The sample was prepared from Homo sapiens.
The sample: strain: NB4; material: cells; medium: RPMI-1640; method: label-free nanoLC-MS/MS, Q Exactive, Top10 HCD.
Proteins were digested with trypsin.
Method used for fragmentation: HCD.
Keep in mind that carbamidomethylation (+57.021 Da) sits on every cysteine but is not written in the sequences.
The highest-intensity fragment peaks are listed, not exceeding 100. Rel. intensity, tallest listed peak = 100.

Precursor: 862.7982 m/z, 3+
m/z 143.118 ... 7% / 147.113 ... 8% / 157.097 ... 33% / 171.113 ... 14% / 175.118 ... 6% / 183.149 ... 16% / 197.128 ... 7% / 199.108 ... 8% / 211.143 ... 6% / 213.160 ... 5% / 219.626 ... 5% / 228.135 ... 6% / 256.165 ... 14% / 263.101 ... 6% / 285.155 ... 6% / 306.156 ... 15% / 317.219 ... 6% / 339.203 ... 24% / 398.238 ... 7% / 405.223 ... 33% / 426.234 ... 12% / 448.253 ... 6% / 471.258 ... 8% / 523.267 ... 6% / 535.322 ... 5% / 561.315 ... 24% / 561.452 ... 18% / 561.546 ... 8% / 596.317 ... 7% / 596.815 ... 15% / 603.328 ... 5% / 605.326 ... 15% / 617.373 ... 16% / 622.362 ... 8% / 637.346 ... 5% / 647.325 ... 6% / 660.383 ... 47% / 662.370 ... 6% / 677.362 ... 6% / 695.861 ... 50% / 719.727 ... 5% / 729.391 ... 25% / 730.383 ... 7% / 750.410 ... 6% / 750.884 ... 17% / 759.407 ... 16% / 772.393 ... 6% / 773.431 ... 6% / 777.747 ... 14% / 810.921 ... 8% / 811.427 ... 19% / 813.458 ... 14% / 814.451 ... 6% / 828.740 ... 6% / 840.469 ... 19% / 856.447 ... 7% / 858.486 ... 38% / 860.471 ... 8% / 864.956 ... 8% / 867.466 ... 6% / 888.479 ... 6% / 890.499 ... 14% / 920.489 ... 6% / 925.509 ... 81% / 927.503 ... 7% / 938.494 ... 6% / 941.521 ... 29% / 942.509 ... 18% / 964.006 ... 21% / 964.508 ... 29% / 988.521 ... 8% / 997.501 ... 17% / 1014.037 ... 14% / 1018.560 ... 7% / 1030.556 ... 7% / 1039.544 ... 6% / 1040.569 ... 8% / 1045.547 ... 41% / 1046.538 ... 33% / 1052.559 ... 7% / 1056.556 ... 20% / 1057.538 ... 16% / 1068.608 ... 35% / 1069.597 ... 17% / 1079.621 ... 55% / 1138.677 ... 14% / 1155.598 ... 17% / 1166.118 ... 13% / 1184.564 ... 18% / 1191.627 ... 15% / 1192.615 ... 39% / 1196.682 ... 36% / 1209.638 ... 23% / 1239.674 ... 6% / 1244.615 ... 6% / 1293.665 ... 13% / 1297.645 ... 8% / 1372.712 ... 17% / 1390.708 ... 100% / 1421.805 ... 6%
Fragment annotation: y14 at 1390.708 | y14++ at 695.861 | b6 at 660.383 | y11 at 1045.547 | y12 at 1192.615 | b8 at 858.486 | b11 at 1196.682 | b10 at 1068.608 | b1 at 157.097 | int VPAH at 405.223 | y19++ 13C at 964.508 | b5 at 561.315 | int PIQ at 339.203 | y19++ at 964.006 | b8-H2O at 840.469 | y15-H2O++ at 750.884 | y14-H2O at 1372.712 | b23-NH3++ at 1155.598 | y7 at 759.407 | int PI-CO at 183.149 | y12++ at 596.815 | y6-NH3 at 605.326 | int PAH at 306.156 | int GL at 171.113 | y23+++ at 777.747 | b2 at 256.165 | y13 at 1293.665 | y23++ at 1166.118 | int PT at 199.108 | y1 at 147.113 | y6 at 622.362 | y10 at 988.521 | y8 at 860.471 | y17++ at 864.956 | y17-NH3++ at 856.447 | int VP at 197.128 | int GL-CO at 143.118 | int PI at 211.143 | y3 at 317.219 | y11++ at 523.267 | y13++ at 647.325 | int PAHVPT at 603.328 | y5 at 535.322
Best match: (+43.01)-IVPAHVPTPIQPTFGGATHSAFGLK (confidence 99%)
Modified residues: carbamylation on the N-terminus | Precursor mass error: -1.0 ppm | Intensity explained: 55% | Bond coverage: 17 of 24